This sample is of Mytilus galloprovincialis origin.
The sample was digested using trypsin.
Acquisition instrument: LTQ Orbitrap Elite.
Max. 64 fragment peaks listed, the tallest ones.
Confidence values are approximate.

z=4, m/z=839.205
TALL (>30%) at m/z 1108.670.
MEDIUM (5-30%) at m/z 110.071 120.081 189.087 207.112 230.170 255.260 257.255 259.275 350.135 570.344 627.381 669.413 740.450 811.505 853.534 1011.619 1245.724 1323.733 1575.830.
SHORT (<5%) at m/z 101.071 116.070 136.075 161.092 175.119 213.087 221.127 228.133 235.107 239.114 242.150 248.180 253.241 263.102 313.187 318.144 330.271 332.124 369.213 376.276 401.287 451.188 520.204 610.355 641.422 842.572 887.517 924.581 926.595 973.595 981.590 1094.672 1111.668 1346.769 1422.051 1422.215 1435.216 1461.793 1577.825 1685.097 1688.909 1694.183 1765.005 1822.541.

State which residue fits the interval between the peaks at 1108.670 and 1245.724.
Observed difference: 137.054. Matching residue: histidine (H). Residue mass: 137.059.

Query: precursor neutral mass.
Result 3352.791 Da; calc: (m/z − 1.00728) × 4.

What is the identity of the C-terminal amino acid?
R = arginine.

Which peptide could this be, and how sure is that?
1) TSFDSFPDK[TMT6plex]VAIQLNDTHPSLAIPELLR | 99%

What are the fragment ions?
Imm-Q at 101.071, Imm-H at 110.071, Imm-F at 120.081, a2+ at 161.092, y1+ at 175.119, b2+ at 189.087, int SF-CO at 207.112, int PD at 213.087, int LN at 228.133, cleaved tag at 230.170, int SF at 235.107, int TH at 239.114, int IQ at 242.150, int FD at 263.102, int AIQ at 313.187, b3-H2O+ at 318.144, int SFD-H2O at 332.124, int SFD at 350.135, int PSLA at 369.213, y3+ at 401.287, b4+ at 451.188, b5-H2O+ at 520.204, int PDK[TMT6plex] at 570.344, y5-NH3+ at 610.355, y5+ at 627.381, int PDK[TMT6plex]V at 669.413, int PDK[TMT6plex]VA at 740.450, y7+ at 811.505, int PDK[TMT6plex]VAI at 853.534, y8+ at 924.581, y9+ at 1011.619, y10+ at 1108.670, y11+ at 1245.724, y12+ at 1346.769, y13+ at 1461.793, y14+ at 1575.830, y15+ at 1688.909

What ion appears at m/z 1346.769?
The ion y12+ accounts for m/z 1346.769: the last 12 residues (THPSLAIPELLR), charge 1+.